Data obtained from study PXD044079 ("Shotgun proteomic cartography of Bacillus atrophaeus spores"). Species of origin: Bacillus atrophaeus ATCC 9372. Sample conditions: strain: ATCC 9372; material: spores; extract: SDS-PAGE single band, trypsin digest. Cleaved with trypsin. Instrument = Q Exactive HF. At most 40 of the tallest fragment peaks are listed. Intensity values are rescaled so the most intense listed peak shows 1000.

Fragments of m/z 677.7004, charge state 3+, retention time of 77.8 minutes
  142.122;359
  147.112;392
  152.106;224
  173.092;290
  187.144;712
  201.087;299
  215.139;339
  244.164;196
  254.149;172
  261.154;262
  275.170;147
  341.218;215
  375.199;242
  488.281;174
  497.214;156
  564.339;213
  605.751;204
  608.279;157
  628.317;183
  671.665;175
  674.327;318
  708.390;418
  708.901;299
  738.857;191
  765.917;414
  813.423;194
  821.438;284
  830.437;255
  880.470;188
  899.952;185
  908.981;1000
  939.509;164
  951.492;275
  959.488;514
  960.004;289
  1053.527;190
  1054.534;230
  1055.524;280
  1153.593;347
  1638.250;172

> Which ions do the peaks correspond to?
908.981 y16(2+), 187.144 a2, 959.488 y17(2+), 765.917 y13(2+), 147.112 y1, 215.139 b2, 821.438 y14-NH3(2+), 261.154 y2, 375.199 y3, 341.218 int LLN, 244.164 a3, 880.470 y15(2+), 488.281 y4, 254.149 b3-H2O

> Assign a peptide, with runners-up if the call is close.
LTGTQDEYGRPVLLLNNK (99%)

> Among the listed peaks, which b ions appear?
b2.

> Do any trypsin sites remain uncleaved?
No.